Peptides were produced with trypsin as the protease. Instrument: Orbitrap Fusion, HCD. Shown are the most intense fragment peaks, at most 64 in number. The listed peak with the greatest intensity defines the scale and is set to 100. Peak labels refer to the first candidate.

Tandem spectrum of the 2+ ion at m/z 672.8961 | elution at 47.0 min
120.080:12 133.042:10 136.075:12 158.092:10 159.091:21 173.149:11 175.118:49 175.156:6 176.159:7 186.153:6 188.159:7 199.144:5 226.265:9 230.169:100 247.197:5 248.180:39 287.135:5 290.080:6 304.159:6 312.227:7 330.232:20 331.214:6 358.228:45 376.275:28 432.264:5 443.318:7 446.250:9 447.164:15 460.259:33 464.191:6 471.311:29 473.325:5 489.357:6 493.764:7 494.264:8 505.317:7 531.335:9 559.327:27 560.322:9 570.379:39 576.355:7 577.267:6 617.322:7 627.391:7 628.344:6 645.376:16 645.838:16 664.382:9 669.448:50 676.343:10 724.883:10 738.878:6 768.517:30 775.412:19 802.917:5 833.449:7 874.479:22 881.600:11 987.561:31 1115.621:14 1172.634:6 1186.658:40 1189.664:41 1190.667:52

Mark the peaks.
230.169 tag ion
669.448 b(4)
175.118 y(1)
358.228 b(1)
570.379 b(3)
987.561 y(8)
768.517 b(5)
471.311 b(2)
874.479 y(7)
330.232 a(1)
775.412 y(6)
447.164 y(3)-NH3
881.600 b(6)
133.042 C(cam) immonium
676.343 y(5)
158.092 y(1)-NH3
664.382 prec-NH3 2+
312.227 internal LVV
443.318 a(2)
464.191 y(3)
304.159 y(2)
287.135 y(2)-NH3

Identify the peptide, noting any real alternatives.
1) (tmt)-QLVVVLC(cam)ER [99%]

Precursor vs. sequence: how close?
The computed m/z is 672.8972; the error is therefore -1.6 ppm.

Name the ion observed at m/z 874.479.
The identity of the m/z 874.479 peak is y(7): the last 7 residues (VVVLCER), charge 1+.

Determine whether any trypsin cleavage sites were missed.
No.

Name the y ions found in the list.
y1, y2, y3, y5, y6, y7 and y8.